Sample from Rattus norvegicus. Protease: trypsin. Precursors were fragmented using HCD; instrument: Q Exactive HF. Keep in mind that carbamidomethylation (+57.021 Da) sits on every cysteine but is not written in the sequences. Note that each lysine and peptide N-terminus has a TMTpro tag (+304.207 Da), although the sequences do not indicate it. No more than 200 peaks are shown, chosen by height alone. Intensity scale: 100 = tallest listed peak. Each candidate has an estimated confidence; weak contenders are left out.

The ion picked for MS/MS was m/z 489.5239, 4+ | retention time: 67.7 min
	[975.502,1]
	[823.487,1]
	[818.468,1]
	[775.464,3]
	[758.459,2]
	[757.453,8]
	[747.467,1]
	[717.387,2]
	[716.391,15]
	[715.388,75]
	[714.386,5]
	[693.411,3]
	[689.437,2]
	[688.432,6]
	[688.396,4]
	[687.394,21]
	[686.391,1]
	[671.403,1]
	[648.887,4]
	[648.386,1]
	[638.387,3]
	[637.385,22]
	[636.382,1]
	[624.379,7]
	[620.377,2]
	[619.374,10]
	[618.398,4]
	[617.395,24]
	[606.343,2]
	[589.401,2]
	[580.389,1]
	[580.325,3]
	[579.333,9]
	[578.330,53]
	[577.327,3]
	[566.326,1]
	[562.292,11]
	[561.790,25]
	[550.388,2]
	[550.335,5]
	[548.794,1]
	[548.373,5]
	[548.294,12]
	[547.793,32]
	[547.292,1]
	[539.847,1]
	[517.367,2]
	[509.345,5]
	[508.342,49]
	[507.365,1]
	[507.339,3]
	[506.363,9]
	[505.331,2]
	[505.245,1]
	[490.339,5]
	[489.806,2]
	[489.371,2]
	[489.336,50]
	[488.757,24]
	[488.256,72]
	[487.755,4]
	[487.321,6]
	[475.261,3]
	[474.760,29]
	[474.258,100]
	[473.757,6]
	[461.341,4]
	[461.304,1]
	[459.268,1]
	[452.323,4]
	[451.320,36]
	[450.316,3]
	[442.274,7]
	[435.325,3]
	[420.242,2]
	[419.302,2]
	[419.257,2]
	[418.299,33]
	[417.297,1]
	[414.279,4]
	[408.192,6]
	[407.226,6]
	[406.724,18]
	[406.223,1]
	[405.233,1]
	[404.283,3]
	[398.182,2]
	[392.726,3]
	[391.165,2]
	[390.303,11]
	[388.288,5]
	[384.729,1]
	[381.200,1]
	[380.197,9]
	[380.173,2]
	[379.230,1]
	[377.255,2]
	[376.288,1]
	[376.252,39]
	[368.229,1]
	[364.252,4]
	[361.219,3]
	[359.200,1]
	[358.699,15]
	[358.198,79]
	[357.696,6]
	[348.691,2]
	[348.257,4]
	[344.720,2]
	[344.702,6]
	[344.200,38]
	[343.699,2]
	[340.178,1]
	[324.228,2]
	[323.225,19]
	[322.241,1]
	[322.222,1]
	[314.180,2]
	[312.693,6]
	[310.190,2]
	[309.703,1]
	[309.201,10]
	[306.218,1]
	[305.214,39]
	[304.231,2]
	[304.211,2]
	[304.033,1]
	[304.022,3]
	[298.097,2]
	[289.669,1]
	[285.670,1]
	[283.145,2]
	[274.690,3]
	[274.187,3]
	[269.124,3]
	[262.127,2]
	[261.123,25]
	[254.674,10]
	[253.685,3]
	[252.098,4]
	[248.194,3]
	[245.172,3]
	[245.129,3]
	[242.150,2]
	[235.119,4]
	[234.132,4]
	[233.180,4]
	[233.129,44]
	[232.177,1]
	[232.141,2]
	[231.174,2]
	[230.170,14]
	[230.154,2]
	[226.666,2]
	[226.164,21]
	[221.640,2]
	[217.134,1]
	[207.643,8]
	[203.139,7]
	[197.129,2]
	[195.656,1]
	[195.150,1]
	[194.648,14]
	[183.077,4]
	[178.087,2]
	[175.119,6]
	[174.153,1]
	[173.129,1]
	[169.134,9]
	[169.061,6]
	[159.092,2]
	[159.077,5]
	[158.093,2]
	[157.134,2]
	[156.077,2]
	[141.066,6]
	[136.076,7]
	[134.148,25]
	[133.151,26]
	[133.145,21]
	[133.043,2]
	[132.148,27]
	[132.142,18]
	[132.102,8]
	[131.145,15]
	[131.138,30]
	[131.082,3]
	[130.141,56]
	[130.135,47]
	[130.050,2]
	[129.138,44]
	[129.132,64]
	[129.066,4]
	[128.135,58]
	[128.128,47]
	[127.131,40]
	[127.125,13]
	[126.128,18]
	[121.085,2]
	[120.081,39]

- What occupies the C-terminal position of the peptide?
  Lysine, written K.

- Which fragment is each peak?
  451.320 [y1 +K], 226.164 [y1++], 508.342 [y2 +G], 254.674 [y2++], 637.385 [y3 +E], 418.299 [b1 +L], 578.330 [b2 +C], 715.388 [b3 +H], 358.198 [b3++], 406.724 [b4++ +P], 975.502 [b5 +Y], 561.790 [b6++ +F], 619.374 [y3-H2O], 310.190 [y3-H2O++], 390.303 [a1], 550.335 [a2], 687.394 [a3], 169.134 [PV-CO internal], 197.129 [PV internal], 217.134 [FP-CO internal], 233.129 [PY-CO internal], 235.119 [HP internal], 245.129 [FP internal], 261.123 [PY internal], 298.097 [CH internal], 398.182 [HPY internal], 408.192 [PYF internal], 505.245 [PYFP internal], 120.081 [Imm-F], 133.043 [Imm-C(cam)], 136.076 [Imm-Y], 305.214 [whole tag], 126.128 [reporter], 127.125 [reporter], 127.131 [reporter], 128.128 [reporter], 128.135 [reporter], 129.132 [reporter], 129.138 [reporter], 130.135 [reporter], 130.141 [reporter], 131.138 [reporter], 131.145 [reporter], 132.142 [reporter], 132.148 [reporter], 133.145 [reporter], 133.151 [reporter], 134.148 [reporter], 121.085 [Imm-F iso1], 226.666 [y1++ iso1], 234.132 [PY-CO internal iso1], 262.127 [PY internal iso1], 306.218 [whole tag iso1], 358.699 [b3++ iso1], 359.200 [b3++ iso2], 407.226 [b4++ iso1], 419.302 [b1 iso1], 452.323 [y1 iso1], 509.345 [y2 iso1], 562.292 [b6++ iso1], 579.333 [b2 iso1], 620.377 [y3-H2O iso1], 638.387 [y3 iso1], 688.396 [a3 iso1], 716.391 [b3 iso1]

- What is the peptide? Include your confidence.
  {"LCHPYFPVEGK": "firm, 99%"}

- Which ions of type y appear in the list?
  y1, y2 and y3.